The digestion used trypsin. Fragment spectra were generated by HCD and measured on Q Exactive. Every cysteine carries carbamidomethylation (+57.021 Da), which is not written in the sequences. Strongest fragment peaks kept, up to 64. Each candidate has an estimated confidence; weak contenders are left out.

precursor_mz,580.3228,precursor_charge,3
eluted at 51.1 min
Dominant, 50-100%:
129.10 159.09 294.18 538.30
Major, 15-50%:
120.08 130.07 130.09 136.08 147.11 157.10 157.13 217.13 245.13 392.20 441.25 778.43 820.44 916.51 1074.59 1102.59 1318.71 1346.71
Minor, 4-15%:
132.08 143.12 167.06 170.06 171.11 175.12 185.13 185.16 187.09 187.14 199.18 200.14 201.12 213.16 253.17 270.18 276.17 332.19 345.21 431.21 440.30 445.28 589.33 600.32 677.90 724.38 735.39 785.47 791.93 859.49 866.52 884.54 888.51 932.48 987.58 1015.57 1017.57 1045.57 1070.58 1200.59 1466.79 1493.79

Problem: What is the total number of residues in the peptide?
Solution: A total of 14 residues.

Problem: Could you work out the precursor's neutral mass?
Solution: 1737.947 Da. Working: subtract the proton mass 1.00728 from the m/z, then multiply by 3.

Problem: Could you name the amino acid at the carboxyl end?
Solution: Lysine, i.e. K.

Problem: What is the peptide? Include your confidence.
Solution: VGLIRPFTMWPFFK [near certain]

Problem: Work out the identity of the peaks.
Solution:
immonium W 159.09
y4 538.30
y2 294.18
a2 129.10
y13²⁺ 820.44
PF internal 245.13
y1 147.11
immonium F 120.08
PF-CO internal 217.13
y1-NH3 130.09
b2 157.10
PFF internal 392.20
y3 441.25
GLIR internal 440.30
y5 724.38
y2-H2O 276.17
y12²⁺ 791.93
y11²⁺ 735.39
b9 1015.57
b8 884.54
GL-CO internal 143.12
a9 987.58
b8-H2O 866.52
GL internal 171.11
y9 1200.59
WPF internal 431.21
b3 270.18

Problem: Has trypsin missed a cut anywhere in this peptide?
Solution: None were missed.

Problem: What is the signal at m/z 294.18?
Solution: m/z 294.18: y2, the last 2 residues (FK), charge 1+.